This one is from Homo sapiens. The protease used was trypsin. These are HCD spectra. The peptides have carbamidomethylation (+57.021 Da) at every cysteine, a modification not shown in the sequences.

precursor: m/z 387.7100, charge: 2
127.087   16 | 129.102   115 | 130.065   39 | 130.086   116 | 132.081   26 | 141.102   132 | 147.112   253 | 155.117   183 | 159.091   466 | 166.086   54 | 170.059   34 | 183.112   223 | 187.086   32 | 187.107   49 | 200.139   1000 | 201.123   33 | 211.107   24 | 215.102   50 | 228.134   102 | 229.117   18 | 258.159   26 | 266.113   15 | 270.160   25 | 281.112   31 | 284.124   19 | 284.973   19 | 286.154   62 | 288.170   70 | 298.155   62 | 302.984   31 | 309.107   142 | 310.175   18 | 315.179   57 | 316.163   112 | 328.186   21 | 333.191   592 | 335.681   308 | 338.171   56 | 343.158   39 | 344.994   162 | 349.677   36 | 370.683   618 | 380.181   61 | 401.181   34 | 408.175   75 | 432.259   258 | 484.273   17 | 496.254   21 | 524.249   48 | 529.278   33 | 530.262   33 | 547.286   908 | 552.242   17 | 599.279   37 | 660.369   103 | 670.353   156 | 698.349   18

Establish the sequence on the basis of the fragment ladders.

Precursor record: m/z 387.7100 | charge 2+ | neutral mass 773.405 Da.

y-ion ladder, read starting at the C-terminus, from H2O plus a proton (19.018):
y1 147.112: +128.094 = K
y2 333.191: +186.079 = W
y3 432.259: +99.068 = V
y4 547.286: +115.027 = D
y5 660.369: +113.083 = L/I
From the final y ion to the full peptide (MH+): 114.04 = N

b series read N-terminus first; origin at a proton (1.007):
b2 228.134: +227.127 = possibly A + R, or L/I + N, or Q + V (order not shown)
b3 343.158: +115.024 = D
Gap from the last b ion to MH+ - H2O: 413.24 = a gap, not read here

The peptide that matches is NIDVWK, with a calculated mass of 773.407 Da. The ladders do not distinguish L from I.

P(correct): 0.99
Identified fragments: {"y1": 147.11, "y2": 333.19, "y3": 432.26, "y4": 547.29, "y5": 660.37, "b2": 228.13, "b3": 343.16, "y1-H2O": 129.10, "y1-NH3": 130.09, "y2-H2O": 315.18, "y2-NH3": 316.16, "y4-H2O": 529.28, "y4-NH3": 530.26, "b2-NH3": 211.11, "a2": 200.14, "internal DV-CO": 187.11, "internal ID-CO": 201.12, "internal DV": 215.10, "internal ID": 229.12, "internal VW-CO": 258.16, "internal VW": 286.15, "internal IDV": 328.19, "internal DVW": 401.18, "imm(W)": 159.09}